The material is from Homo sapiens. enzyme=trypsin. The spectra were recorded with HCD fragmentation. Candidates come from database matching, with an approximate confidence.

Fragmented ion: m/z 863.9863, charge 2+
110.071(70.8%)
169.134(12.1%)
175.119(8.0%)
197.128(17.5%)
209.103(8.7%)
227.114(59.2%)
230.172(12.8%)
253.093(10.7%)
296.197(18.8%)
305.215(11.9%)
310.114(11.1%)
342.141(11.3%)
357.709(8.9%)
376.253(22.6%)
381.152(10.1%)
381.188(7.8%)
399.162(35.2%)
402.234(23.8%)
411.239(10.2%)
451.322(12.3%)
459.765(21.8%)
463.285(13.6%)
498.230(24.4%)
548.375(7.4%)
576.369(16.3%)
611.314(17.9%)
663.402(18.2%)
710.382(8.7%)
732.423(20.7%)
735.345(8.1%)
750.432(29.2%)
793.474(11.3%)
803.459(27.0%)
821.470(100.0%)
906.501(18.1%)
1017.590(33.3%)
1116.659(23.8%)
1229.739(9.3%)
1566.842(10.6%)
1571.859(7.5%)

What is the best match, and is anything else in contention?
(+304.21)-ASLSSAPVVLVGDHA 99%

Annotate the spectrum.
* 110.071 = imm. H
* 169.134 = internal PV-CO
* 197.128 = internal PV
* 209.103 = y2-H2O
* 227.114 = y2
* 253.093 = internal DH
* 296.197 = internal PVV
* 305.215 = intact tag
* 310.114 = internal GDH
* 342.141 = y3
* 376.253 = b1
* 381.152 = y4-H2O
* 399.162 = y4
* 463.285 = b2
* 498.230 = y5
* 548.375 = a3
* 576.369 = b3
* 611.314 = y6
* 663.402 = b4
* 710.382 = y7
* 732.423 = b5-H2O
* 750.432 = b5
* 793.474 = a6
* 803.459 = b6-H2O
* 821.470 = b6
* 906.501 = y9
* 1017.590 = b8
* 1116.659 = b9
* 1229.739 = b10

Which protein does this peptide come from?
MAP kinase-interacting serine/threonine-protein kinase 2 (MKNK2, Q9HBH9), residues 451 to 465.

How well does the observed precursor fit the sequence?
Calculated m/z: 863.9866; error: -0.3 ppm.

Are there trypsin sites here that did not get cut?
None were missed.